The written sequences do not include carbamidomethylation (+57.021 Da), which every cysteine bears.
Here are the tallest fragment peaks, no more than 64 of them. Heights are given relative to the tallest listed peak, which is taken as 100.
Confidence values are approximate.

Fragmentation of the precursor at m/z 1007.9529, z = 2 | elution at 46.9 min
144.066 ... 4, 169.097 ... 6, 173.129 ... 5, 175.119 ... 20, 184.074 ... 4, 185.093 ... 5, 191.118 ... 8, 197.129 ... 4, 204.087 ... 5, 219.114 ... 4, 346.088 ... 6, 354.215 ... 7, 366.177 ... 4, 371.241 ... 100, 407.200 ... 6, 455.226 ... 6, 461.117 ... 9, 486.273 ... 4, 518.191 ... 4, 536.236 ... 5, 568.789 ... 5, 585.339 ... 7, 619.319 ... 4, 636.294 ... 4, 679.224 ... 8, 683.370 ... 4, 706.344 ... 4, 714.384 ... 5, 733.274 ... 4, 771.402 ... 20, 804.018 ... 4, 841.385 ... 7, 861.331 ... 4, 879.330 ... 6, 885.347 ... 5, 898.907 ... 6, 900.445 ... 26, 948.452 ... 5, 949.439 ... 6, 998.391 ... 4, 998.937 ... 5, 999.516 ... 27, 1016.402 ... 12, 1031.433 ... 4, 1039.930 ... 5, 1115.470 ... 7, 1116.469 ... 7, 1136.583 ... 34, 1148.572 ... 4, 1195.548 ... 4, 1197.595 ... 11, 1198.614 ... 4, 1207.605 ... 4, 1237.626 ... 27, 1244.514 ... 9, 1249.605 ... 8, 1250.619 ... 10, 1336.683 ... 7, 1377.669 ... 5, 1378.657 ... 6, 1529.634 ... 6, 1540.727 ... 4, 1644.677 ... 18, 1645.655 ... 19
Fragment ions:
175.119	y1+
191.118	a2+
197.129	int PV
219.114	b2+
346.088	int DDD
354.215	y3-NH3+
366.177	int HVE
371.241	y3+
461.117	int DDDD
486.273	y4+
568.789	y10++
585.339	y5+
619.319	y11++
679.224	b6+
714.384	y6+
771.402	y7+
841.385	y15++
861.331	b8-H2O+
879.330	b8+
898.907	y16++
900.445	y8+
998.391	b9-H2O+
999.516	y9+
1016.402	b9+
1115.470	b10+
1116.469	b10+ isotope
1136.583	y10+
1237.626	y11+
1244.514	b11+
1336.683	y12+
1529.634	b14+
1644.677	b15+
Match: AFDDDDVTHVEGEVDPVR (prob. 0.99)
Mods: none; Precursor error: -0.2 ppm; Explained intensity: 70%; Precursor neutral mass: 2013.891 Da; Order taken from the database: A1-F2, P16-V17
Looks chimeric with: SLNSAYQTSLNQGLEMEK (2+), giving y3+ 407.200, y6+ 706.344, y8+ 948.452, y10+ 1148.572, y12+ 1377.669

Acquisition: Enzyme: trypsin. Fragmentation = HCD.